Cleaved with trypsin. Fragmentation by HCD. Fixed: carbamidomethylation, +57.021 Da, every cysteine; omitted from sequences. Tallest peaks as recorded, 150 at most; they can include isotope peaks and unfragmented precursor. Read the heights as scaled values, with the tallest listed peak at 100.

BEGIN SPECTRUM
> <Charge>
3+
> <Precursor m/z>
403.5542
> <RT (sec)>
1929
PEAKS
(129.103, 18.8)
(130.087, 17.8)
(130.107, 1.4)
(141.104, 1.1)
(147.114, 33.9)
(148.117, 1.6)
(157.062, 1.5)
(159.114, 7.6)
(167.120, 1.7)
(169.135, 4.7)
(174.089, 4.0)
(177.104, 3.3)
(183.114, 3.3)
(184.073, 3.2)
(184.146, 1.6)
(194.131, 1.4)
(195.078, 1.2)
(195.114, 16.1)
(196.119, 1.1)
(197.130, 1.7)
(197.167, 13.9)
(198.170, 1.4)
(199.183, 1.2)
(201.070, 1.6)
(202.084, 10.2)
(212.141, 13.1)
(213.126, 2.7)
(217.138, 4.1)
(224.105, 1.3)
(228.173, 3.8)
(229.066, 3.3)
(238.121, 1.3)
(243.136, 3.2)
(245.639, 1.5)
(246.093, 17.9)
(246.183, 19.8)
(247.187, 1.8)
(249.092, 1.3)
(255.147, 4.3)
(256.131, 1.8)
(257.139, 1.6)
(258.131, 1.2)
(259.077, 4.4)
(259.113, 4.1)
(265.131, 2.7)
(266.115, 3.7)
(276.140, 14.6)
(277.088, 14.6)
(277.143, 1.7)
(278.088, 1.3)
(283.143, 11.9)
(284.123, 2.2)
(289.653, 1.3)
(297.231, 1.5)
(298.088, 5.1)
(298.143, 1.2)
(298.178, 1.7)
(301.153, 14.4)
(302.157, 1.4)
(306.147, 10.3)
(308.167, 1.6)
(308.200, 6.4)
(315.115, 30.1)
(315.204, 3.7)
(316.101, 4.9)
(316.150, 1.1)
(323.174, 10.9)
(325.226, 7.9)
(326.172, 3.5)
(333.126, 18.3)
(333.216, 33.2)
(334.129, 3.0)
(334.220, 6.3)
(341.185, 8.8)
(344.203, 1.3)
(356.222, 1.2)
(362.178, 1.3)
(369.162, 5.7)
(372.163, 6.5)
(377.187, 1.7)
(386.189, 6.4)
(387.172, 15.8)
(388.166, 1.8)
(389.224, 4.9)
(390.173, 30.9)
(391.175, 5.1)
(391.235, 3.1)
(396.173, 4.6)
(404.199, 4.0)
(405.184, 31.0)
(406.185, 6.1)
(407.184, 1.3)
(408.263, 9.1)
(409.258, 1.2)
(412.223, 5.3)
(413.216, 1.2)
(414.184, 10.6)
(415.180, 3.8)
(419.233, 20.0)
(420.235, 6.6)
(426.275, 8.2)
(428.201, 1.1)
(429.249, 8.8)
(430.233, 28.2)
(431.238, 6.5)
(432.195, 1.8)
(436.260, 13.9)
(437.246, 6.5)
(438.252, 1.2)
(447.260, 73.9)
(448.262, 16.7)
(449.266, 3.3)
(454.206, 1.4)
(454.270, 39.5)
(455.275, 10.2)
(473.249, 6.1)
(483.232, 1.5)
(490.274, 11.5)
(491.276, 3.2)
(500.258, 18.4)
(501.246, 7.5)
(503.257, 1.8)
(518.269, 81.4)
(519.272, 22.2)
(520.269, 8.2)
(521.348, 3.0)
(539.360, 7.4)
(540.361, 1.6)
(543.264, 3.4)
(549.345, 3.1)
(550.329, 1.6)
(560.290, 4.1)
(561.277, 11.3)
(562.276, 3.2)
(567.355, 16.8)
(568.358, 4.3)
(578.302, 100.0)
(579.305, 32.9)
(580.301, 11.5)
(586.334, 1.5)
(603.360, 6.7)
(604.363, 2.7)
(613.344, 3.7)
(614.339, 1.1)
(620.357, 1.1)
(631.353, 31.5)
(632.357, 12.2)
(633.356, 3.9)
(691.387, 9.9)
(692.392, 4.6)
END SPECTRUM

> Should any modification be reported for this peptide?
Yes, as follows: oxidation on M2.

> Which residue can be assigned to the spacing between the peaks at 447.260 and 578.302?
Spacing 131.042 -> methionine (M), residue mass 131.040.

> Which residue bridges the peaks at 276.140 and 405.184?
A gap of 129.044 fits glutamate (E), residue mass 129.043.

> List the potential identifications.
- KM(+15.99)ELLMNSVK 99%

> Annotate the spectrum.
129.10 is y(1)-18; 130.09 is y(1)-17; 130.11 is y(1)-18+i; 147.11 is y(1); 148.12 is y(1)+i; 174.09 is NS-28 internal; 184.07 is NS-18 internal; 202.08 is NS internal; 212.14 is b(2)-64; 228.17 is y(2)-18; 243.14 is EL internal; 246.09 is MN internal; 246.18 is y(2); 247.19 is y(2)+i; 249.09 is M(+15.99)E-28 internal; 258.13 is b(2)-18; 259.08 is M(+15.99)E-18 internal; 259.11 is b(2)-17; 276.14 is b(2); 277.09 is M(+15.99)E internal; 277.14 is b(2)+i; 278.09 is M(+15.99)E internal+i; 283.14 is NSV-18 internal; 289.65 is y(5)^2; 301.15 is NSV internal; 302.16 is NSV internal+i; 315.12 is MNS-18 internal; 315.20 is y(3)-18; 333.13 is MNS internal; 333.22 is y(3); 334.13 is MNS internal+i; 334.22 is y(3)+i; 341.19 is b(3)-64; 356.22 is ELL internal; 372.16 is M(+15.99)EL-18 internal; 377.19 is a(3); 387.17 is b(3)-18; 390.17 is M(+15.99)EL internal; 391.18 is M(+15.99)EL internal+i; 405.18 is b(3); 406.19 is b(3)+i; 407.18 is b(3)+2i; 429.25 is y(4)-18; 430.23 is y(4)-17; 431.24 is y(4)-17+i; 432.20 is MNSV internal; 447.26 is y(4); 448.26 is y(4)+i; 449.27 is y(4)+2i; 454.27 is b(4)-64; 455.28 is b(4)-64+i; 490.27 is a(4); 491.28 is a(4)+i; 500.26 is b(4)-18; 501.25 is b(4)-17; 503.26 is M(+15.99)ELL internal; 518.27 is b(4); 519.27 is b(4)+i; 560.29 is y(5)-18; 561.28 is y(5)-17; 562.28 is y(5)-17+i; 567.36 is b(5)-64; 568.36 is b(5)-64+i; 578.30 is y(5); 579.31 is y(5)+i; 603.36 is a(5); 604.36 is a(5)+i; 613.34 is b(5)-18; 631.35 is b(5); 632.36 is b(5)+i; 633.36 is b(5)+2i; 691.39 is y(6); 692.39 is y(6)+i

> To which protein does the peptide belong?
tRNA-uridine aminocarboxypropyltransferase 2 (DTWD2, Q8NBA8), residues 288 to 297.

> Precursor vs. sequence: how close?
Calculated m/z: 403.5508; error: +8.5 ppm.

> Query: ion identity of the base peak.
The peak at m/z 578.302 is assigned to y(5), which represents the last 5 residues (MNSVK), charge 1+.